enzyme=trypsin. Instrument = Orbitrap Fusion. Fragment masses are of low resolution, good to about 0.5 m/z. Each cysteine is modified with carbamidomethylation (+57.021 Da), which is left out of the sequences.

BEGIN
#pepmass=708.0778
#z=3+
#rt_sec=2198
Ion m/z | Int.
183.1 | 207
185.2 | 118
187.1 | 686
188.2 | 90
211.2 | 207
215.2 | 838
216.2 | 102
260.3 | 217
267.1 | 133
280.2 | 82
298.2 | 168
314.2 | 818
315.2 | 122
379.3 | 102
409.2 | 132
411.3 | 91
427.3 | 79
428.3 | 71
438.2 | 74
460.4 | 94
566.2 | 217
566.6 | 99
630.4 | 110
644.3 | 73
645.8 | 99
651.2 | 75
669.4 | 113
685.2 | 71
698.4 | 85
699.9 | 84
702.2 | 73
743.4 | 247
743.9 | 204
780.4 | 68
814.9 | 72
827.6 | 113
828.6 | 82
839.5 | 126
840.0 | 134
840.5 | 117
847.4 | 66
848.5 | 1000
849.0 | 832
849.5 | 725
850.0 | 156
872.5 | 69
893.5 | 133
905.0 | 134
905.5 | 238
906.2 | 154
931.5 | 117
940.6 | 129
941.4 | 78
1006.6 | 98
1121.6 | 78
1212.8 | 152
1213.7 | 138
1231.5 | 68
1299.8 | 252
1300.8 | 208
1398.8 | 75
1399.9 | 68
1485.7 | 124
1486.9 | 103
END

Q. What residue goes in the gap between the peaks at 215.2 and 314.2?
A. The gap equals 99.0 and corresponds to valine (V), which has a residue mass of 99.1.

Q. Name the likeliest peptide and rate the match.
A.
1. TLVIPISVSGNTIETHTVLK, 0.99

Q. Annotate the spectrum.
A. y2 = 260.3, y4 = 460.4, y6 = 698.4, y7 = 827.6, y8 = 940.6, y11 = 1212.8, y12 = 1299.8, y13 = 1398.8, y13^2 = 699.9, y14 = 1485.7, y14^2 = 743.4, y16^2 = 848.5, y16^3 = 566.2, y17^2 = 905.0, b2 = 215.2, b3 = 314.2, b4 = 427.3, y16-H2O^2 = 839.5, a2 = 187.1, precursor-H2O^3 = 702.2, y8 13C = 941.4, y11 13C = 1213.7, y12 13C = 1300.8, y13 13C = 1399.9, y14 13C = 1486.9

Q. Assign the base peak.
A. The peak at m/z 848.5 belongs to y16^2, i.e. the last 16 residues (PISVSGNTIETHTVLK), charge 2+.

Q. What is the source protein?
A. Transcriptional regulator, RpiR family (Nmar_0167, A9A1U2), residues 73 to 92.

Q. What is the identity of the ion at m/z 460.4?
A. m/z 460.4 = y4; the last 4 residues (TVLK), charge 1+.